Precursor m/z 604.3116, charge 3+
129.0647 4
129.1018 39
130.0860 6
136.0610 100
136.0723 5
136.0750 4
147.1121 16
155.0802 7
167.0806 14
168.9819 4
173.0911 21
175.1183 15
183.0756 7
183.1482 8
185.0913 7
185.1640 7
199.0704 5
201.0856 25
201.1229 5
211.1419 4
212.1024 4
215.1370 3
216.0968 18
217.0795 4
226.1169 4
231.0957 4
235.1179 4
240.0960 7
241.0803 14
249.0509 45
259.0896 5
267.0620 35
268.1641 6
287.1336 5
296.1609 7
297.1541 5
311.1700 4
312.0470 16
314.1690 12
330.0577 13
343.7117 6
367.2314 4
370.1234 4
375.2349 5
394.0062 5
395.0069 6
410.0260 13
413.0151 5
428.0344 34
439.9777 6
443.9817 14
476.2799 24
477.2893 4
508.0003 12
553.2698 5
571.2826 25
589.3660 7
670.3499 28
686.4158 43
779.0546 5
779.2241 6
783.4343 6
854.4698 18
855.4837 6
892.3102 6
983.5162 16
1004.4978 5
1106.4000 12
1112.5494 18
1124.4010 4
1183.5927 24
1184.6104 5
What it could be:
- EAIVSQAEEAIVGHTEK | near certain, 99%
Monoisotopic mass: 1809.9109 Da
Mass error: +1.2 ppm
Explained intensity: 31%
Bond coverage: 10 of 16
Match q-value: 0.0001
Protein's organism: Rattus norvegicus
Residues whose order the peaks leave open: E1-A2, V4-Q6, G13-E16
Peaks accounted for:
129.1018	y1-H2O
130.0860	y1-NH3
147.1121	y1
173.0911	a2
183.0756	b2-H2O
201.0856	b2
287.1336	internal SQA
296.1609	b3-H2O
314.1690	b3
553.2698	y5-H2O
571.2826	y5
670.3499	y6
783.4343	y7
854.4698	y8
983.5162	y9
1112.5494	y10
1183.5927	y11

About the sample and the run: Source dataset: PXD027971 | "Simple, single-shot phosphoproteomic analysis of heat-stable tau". The study covers Macaca mulatta and Rattus norvegicus. Digest: trypsin. Recorded on Q Exactive.